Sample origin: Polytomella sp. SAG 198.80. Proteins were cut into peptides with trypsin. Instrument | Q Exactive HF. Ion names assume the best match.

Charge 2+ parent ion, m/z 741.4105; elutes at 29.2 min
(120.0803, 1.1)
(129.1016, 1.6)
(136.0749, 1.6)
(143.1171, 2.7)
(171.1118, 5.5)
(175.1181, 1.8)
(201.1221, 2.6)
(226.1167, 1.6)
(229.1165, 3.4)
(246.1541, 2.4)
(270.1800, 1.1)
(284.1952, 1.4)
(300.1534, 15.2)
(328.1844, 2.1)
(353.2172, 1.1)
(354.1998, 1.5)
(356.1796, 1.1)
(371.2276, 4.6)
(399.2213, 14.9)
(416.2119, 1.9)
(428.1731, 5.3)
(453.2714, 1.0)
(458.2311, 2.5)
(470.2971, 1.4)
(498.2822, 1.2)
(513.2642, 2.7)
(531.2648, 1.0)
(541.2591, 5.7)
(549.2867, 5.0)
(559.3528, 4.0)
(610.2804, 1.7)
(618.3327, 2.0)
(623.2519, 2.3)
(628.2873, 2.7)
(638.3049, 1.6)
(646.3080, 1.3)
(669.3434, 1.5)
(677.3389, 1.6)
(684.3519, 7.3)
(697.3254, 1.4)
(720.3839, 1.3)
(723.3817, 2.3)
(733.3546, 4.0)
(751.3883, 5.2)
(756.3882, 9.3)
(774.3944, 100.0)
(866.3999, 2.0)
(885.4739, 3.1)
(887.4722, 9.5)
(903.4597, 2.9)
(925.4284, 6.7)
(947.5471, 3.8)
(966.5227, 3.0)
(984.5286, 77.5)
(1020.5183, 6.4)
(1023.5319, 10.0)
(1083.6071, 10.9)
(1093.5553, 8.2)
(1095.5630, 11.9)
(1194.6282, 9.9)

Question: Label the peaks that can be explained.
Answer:
| m/z | ion |
|---|---|
| 549.2867 | y5 |
| 677.3389 | y6 +Q |
| 774.3944 | y7 +P |
| 887.4722 | y8 +I |
| 984.5286 | y9 +P |
| 1083.6071 | y10 +V |
| 171.1118 | b2 +AV |
| 300.1534 | b3 +E |
| 399.2213 | b4 +V |
| 129.1016 | y1-H2O |
| 756.3882 | y7-H2O |
| 966.5227 | y9-H2O |
| 143.1171 | a2 |
| 371.2276 | a4 |
| 201.1221 | internal-LS |
| 226.1167 | internal-PQ |
| 229.1165 | internal-VE |
| 328.1844 | internal-VEV |
| 428.1731 | internal-PQSD |
| 541.2591 | internal-PQSDL |
| 628.2873 | internal-PQSDLS |

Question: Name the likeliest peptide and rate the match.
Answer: AVEVVPIPQSDLSK
Probability: 99%

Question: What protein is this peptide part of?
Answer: Uncharacterized protein (PPAR00522_LOCUS17148, A0A7S0VE09, Polytomella parva), residues 78 to 91.

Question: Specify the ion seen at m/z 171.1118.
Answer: The peak at m/z 171.1118 is the ion b2, which here means the first 2 residues (AV), charge 1+.